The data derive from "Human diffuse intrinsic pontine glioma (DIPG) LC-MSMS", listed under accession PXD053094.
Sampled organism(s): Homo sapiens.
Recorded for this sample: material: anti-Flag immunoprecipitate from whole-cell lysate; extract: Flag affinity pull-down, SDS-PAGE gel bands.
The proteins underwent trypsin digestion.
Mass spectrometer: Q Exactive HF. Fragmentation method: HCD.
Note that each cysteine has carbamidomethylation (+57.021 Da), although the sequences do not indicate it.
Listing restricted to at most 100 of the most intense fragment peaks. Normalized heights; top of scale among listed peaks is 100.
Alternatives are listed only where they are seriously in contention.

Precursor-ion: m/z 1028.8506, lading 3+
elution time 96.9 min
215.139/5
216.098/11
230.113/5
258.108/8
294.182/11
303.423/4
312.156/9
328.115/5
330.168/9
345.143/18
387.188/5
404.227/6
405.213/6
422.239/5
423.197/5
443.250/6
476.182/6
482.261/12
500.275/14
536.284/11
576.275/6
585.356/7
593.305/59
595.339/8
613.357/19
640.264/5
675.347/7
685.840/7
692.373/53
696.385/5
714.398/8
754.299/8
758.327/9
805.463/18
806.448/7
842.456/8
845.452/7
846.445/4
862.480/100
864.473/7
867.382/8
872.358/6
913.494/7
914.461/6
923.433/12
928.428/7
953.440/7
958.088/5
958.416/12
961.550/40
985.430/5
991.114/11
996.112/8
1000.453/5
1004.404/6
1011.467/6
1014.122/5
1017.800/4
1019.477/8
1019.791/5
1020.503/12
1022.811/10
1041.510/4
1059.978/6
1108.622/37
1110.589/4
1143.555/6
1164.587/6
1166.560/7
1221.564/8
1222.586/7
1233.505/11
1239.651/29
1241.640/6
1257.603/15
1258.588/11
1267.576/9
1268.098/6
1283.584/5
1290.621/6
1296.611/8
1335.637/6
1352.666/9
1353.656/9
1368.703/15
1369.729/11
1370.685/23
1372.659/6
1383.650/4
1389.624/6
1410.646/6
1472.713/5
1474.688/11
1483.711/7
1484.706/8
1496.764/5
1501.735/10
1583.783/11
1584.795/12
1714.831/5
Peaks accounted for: 215.14: int(IT), 216.10: int(SQ), 230.11: int(TQ), 258.11: int(QE), 294.18: y2+, 312.16: b3-H2O+, 330.17: b3+, 345.14: int(SQE), 387.19: int(SELG), 405.21: y3-NH3+, 422.24: y3+, 443.25: b4+, 476.18: int(MSQE), 482.26: b5-H2O+, 500.28: b5+, 536.28: y4+, 576.28: y5-NH3+, 593.31: y5+, 595.34: b6-H2O+, 613.36: b6+, 675.35: y6-NH3+, 692.37: y6+, 696.39: b7-H2O+, 714.40: b7+, 805.46: y7+, 842.46: b8+, 845.45: y8-NH3+, 862.48: y8+, 913.49: b9+, 914.46: y16++, 961.55: y9+, 1108.62: y10+, 1143.56: b11+, 1239.65: y11+, 1257.60: b12+, 1352.67: b13-H2O+, 1353.66: b13-NH3+, 1368.70: y12+, 1370.69: b13+, 1483.71: b14-H2O+, 1484.71: b14-NH3+, 1496.76: y13+, 1501.74: b14+, 1583.78: y14+, 1584.80: y14+ iso1, 1714.83: y15+
What it could be:
1. LSELGITQADDNLMSQEMFVGIVGNQFK (0.90)
Molecular formula: C134H214N34O45S2
Calculated monoisotopic mass: 3083.4944 Da
Precursor error: +11.5 ppm
Source protein: SHC SH2 domain-binding protein 1 (SHCBP1, Q8NEM2)
Position in protein: 633-660
Neutral mass: 3083.530 Da
Residues whose order the peaks leave open: L1-E3, F27-K28